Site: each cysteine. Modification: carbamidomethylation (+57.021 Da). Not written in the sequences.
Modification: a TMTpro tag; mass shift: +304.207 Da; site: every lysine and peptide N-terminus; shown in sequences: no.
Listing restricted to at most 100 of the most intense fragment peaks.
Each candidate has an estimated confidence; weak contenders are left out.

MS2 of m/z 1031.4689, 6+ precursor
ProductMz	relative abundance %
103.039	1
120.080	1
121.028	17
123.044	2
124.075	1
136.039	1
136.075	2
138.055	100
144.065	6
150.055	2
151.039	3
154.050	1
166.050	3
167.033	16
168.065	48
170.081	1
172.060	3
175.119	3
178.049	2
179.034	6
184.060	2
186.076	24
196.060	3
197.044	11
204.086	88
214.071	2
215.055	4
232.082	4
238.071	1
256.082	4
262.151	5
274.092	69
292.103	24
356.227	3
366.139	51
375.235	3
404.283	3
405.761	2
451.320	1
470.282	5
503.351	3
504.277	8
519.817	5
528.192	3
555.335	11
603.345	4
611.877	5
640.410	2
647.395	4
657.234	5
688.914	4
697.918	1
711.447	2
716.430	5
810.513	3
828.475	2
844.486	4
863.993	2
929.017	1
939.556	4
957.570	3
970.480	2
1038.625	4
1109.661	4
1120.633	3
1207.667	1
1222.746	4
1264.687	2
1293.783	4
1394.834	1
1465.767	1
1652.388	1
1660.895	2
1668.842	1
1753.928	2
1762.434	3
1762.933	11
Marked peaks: 175.119: y1, 262.151: y2, 375.235: y3, 504.277: y4, 603.345: y5, 716.430: y6, 844.486: y7, 957.570: y8, 1120.633: y9, 1207.667: y10, 1264.687: y11, 1465.767: y13, 404.283: b1, 503.351: b2, 640.410: b3, 711.447: b4, 356.227: b4 2+, 810.513: b5, 405.761: b5 2+, 939.556: b6, 470.282: b6 2+, 1038.625: b7, 519.817: b7 2+, 1109.661: b8, 555.335: b8 2+, 1222.746: b9, 611.877: b9 2+, 1293.783: b10, 647.395: b10 2+, 1394.834: b11, 697.918: b11 2+, 828.475: b13 2+, 863.993: b14 2+, 688.914: b11-H2O 2+, 138.055: oxonium HexNAc fragment, 144.065: oxonium HexNAc fragment, 168.065: oxonium HexNAc-2H2O, 186.076: oxonium HexNAc-H2O, 204.086: oxonium HexNAc, 274.092: oxonium NeuAc-H2O, 292.103: oxonium NeuAc, 366.139: oxonium HexHexNAc, 528.192: oxonium Hex2HexNAc, 657.234: oxonium HexHexNAcNeuAc, 1660.895: Y0 2+, 1762.434: Y1 2+, 120.080: imm. F, 136.075: imm. Y, 1762.933: Y1 2+ iso1
Matches: {"VVHAVEVALATFNAESN(HexNAc5Hex6NeuAc3)GSYLQLVEISR isolated at M+2": "strong"}
Modified residues: an N-glycan of composition HexNAc5Hex6NeuAc3 on N17; Chemical formula: C251[13C]7H415N45[15N]2O125; Monoisotopic mass: 6180.7738 Da; Share of listed intensity explained: 85%; Order not fixed by the main ion series: F12-N13, S16-N17

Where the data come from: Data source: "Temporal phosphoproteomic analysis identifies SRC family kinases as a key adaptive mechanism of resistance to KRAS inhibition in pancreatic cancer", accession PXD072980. The sample was sourced from Homo sapiens. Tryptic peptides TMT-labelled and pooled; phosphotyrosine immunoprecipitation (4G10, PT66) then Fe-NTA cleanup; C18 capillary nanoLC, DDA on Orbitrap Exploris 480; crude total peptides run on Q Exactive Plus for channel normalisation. Sample details: strain: SW1990; material: pancreatic cancer cells. The proteins underwent trypsin digestion. Mass spectrometer: Orbitrap Exploris 480. Fragmentation method: HCD.